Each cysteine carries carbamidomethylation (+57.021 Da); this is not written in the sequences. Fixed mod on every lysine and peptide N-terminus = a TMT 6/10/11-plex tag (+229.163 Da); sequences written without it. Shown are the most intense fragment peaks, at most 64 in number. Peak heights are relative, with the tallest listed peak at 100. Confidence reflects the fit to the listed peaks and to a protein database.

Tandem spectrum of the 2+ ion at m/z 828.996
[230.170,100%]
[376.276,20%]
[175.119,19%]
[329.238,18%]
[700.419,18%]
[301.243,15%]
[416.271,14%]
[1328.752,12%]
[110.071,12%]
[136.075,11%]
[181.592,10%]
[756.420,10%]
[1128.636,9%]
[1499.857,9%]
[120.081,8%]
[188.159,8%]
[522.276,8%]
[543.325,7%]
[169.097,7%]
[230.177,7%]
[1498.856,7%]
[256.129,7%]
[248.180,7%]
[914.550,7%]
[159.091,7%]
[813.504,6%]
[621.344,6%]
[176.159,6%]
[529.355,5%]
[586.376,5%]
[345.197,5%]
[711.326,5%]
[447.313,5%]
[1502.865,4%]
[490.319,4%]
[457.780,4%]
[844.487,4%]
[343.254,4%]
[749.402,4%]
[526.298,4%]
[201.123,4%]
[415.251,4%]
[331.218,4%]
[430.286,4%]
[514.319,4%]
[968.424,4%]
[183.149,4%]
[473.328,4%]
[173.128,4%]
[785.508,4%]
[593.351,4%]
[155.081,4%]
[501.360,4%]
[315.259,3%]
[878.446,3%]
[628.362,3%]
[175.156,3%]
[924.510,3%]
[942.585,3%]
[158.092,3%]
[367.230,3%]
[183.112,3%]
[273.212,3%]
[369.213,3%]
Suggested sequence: VSIGNITLSPAISR
Est. probability: 0.99
PTMs: only the fixed ones | Chemical formula: C70[13C]4H130N19[15N]O22 | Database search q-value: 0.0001 | From protein: F-BAR domain only protein 2 (FCHO2, A0A4X1SLS8) | Stretches of unproven order: L8-S9, P10-S13
Assigned peaks: [(158.092, "y1-NH3"), (175.119, "y1"), (230.170, "intact tag"), (256.129, "internal SPA"), (301.243, "a1"), (329.238, "b1"), (369.213, "internal LSPA"), (416.271, "b2"), (501.360, "a3"), (526.298, "y5-NH3"), (529.355, "b3"), (543.325, "y5"), (586.376, "b4"), (700.419, "b5"), (785.508, "a6"), (813.504, "b6"), (844.487, "y8"), (914.550, "b7"), (1128.636, "y11"), (1328.752, "y13")]

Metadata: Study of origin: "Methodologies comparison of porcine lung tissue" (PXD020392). The sample was taken from Sus scrofa domesticus. The sample: material: lung tissue; tmt mix: control and hydrogen sulfide inhalation lung samples; fraction: fraction 4. Protein digestion was performed with trypsin. For these measurements the instrument was Orbitrap Fusion Lumos and fragmentation was done by HCD.